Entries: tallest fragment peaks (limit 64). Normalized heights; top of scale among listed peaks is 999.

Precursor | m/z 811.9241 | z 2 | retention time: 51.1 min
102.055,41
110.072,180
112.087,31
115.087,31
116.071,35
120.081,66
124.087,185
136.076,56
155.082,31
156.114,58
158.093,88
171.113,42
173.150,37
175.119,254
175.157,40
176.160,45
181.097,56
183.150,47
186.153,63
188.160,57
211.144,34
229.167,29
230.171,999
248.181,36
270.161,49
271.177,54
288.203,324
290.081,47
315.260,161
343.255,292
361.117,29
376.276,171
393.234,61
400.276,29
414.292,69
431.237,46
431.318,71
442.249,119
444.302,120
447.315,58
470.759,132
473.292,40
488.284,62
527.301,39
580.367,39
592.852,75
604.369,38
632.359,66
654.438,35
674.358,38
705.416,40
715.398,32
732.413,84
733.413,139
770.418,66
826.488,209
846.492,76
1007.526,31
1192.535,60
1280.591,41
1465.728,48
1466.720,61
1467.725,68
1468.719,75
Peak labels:
230.171 → cleaved tag
288.203 → y2
343.255 → b1
175.119 → y1
315.260 → a1
733.413 → b4
158.093 → y1-NH3
846.492 → b5
414.292 → b2
632.359 → b3
488.284 → y4
1192.535 → y9-NH3
271.177 → y2-NH3
1280.591 → y10
102.055 → E immonium
705.416 → a4
604.369 → a3
715.398 → b4-H2O
112.087 → R-NH3 immonium
361.117 → internal-C[Carbamidomethyl]EA
Assignment: [TMT6plex]-LAW[Dioxidation]TIC[Carbamidomethyl]EAELR [probable, 90%]
Elemental formula: C68[13C]4H116N17[15N]O22S | Monoisotopic mass: 1621.8337 Da | Share of listed intensity explained: 50% | Species: Mus musculus | Residues the ladder does not order: C6-E7, A8-E9

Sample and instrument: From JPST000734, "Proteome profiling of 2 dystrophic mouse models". Organism of origin: Mus musculus. Sample conditions: strain: C57BL/6 background; material: tibialis anterior muscle; health: mixed: healthy and Duchenne muscular dystrophy models; time: 16 weeks of age; multiplexed genotypes: wild type, mdx, mdx52 (3 mice each); fraction: IEF fraction 61. Protease: trypsin. Fragmentation: HCD; instrument: Q Exactive.